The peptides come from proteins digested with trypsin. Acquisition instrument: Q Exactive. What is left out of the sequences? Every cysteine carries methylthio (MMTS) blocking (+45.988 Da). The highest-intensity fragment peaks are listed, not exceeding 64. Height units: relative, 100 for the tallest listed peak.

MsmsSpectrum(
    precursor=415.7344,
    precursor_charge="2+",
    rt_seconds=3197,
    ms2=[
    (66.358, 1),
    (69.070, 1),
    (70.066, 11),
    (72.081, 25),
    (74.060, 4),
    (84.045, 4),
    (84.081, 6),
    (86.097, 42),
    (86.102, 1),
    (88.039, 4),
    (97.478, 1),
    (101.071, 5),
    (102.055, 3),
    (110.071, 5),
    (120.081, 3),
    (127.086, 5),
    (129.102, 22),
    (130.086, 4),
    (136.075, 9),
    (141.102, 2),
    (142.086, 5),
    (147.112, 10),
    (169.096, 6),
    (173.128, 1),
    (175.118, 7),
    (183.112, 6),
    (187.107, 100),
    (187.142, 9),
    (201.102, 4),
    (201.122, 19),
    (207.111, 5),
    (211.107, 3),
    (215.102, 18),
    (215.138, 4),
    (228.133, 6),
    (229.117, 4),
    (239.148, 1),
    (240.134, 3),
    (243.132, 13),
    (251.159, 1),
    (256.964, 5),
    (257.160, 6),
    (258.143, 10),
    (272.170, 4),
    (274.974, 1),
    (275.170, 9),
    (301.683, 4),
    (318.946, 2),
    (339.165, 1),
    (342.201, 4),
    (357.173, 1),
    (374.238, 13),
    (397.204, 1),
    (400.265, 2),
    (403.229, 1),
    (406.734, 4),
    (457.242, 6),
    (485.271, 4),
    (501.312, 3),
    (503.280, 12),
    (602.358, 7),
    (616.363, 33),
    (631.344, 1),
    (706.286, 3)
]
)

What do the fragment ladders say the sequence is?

Charge 2+ and m/z 415.7344 put the neutral mass of the precursor at 829.454 Da.

Series: y; read from: C-terminus; start: water plus a proton (19.018):
y1 147.112: +128.094 = K
y2 275.170: +128.058 = Q
y3 374.238: +99.068 = V
y4 503.280: +129.042 = E
y5 616.363: +113.083 = L/I
From the final y ion to the full peptide (MH+): 214.10 = tentatively D + V, order unknown

Partial sequence: <214.10>LEVQK. Any L could be I.

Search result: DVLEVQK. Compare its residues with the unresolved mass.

DV weighs 214.095, for the gap of 214.10.
Its calculated mass is 829.455 Da, and the precursor gives 829.454.

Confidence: 0.99
Annotated peaks: {"a2": 187.11, "imm. L/I": 86.10, "y5": 616.36, "imm. V": 72.08, "y1-H2O": 129.10, "int(EV-CO)": 201.12, "b2": 215.10, "y3": 374.24, "int(LE)": 243.13, "y4": 503.28, "y2-NH3": 258.14, "y1": 147.11, "y2": 275.17, "imm. K-NH3": 84.08, "int(VQ)": 228.13, "y2-H2O": 257.16, "imm. Q": 101.07, "y4-H2O": 485.27, "y1-NH3": 130.09, "int(LE-CO)": 215.14, "imm. E-H2O": 84.05, "int(EV)": 229.12, "a1": 88.04, "int(VLE)": 342.20, "int(EV-H2O)": 211.11, "imm. E": 102.06, "int(EVQ-H2O)": 339.17, "int(EVQ)": 357.17}